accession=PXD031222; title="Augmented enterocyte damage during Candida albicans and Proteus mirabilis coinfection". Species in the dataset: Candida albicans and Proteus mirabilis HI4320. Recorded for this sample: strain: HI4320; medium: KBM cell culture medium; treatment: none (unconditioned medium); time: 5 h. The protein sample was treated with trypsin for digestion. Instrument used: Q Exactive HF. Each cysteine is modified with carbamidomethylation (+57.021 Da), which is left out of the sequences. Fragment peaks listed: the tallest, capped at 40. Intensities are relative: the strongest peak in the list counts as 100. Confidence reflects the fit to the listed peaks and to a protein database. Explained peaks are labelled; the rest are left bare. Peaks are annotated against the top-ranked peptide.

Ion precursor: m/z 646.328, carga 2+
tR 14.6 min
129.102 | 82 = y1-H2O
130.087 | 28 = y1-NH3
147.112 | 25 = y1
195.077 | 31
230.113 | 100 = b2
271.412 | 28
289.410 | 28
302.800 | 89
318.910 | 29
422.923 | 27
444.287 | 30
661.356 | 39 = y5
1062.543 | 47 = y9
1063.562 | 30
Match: TQTSVNKEEQK
ID confidence: 90%
Runners-up: nothing close
Formula: C52H90N16O22
Explained intensity: 52%
Cleavages seen: 3 of 10